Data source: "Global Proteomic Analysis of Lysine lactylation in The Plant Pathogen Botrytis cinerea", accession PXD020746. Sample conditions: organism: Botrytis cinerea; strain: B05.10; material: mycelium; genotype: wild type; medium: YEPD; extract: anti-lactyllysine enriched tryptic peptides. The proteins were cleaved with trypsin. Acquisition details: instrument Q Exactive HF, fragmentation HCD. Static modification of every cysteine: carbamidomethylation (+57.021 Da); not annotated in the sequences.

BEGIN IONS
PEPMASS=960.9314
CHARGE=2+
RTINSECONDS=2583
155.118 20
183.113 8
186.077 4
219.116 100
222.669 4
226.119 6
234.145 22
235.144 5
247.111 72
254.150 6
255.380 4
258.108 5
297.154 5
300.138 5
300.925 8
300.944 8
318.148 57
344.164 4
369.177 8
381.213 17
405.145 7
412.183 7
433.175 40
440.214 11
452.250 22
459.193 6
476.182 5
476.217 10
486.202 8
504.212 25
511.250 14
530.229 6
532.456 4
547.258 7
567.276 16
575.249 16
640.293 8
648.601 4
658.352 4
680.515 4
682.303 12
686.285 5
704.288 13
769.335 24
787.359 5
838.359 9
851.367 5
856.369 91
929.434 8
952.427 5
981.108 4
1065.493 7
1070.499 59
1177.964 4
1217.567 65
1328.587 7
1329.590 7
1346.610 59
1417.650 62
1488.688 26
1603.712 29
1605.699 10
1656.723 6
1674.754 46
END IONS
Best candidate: M[Oxidation]VADAAEFK[hydroxyisobutyryl]SSDDAFSK (90%)
PTMs: oxidation on M1 and hydroxyisobutyrylation on K9
Formula: C82H125N19O32S
Theoretical neutral mass: 1919.8459 Da
Intensity explained: 87%
Backbone bonds with an ion: 14 of 16
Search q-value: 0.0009
Peak identities: 183.113 b2-64, 219.116 a2, 234.145 y2, 247.111 b2, 254.150 b3-64, 258.108 internal ADA, 300.138 b3-18, 318.148 b3, 369.177 b4-64, 381.213 y3, 433.175 b4, 440.214 b5-64, 452.250 y4, 476.217 a5, 486.202 b5-18, 504.212 b5, 511.250 b6-64, 547.258 a6, 567.276 y5, 575.249 b6, 640.293 b7-64, 682.303 y6, 686.285 b7-18, 704.288 b7, 769.335 y7, 787.359 b8-64, 838.359 y8-18, 851.367 b8, 856.369 y8, 1065.493 b9, 1070.499 y9, 1217.567 y10, 1329.590 y11-17, 1346.610 y11, 1417.650 y12, 1488.688 y13, 1603.712 y14, 1656.723 y15-18, 1674.754 y15